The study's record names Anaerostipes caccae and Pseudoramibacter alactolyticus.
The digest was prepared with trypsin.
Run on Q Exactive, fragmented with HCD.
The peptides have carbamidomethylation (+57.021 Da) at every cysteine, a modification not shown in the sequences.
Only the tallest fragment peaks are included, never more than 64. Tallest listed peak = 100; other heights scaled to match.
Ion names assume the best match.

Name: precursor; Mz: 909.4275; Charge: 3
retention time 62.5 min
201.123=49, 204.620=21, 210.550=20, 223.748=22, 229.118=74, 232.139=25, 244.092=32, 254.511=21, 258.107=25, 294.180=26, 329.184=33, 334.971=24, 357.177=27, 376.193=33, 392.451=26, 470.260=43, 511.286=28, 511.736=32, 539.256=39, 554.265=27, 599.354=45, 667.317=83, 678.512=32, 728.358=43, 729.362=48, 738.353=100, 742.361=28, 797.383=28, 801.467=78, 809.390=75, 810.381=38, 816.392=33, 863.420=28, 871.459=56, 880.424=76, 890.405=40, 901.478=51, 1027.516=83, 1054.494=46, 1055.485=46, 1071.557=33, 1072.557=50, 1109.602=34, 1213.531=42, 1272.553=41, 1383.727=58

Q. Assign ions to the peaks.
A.
- 244.092: b3
- 329.184: a4
- 357.177: b4
- 376.193: y3
- 470.260: b5
- 539.256: y4
- 667.317: y6
- 729.362: b7
- 738.353: y7
- 809.390: y8
- 816.392: b8
- 880.424: y9

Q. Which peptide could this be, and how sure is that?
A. N(deam)GALLCVSPTEEIANEFAAAGAYSNR [98%]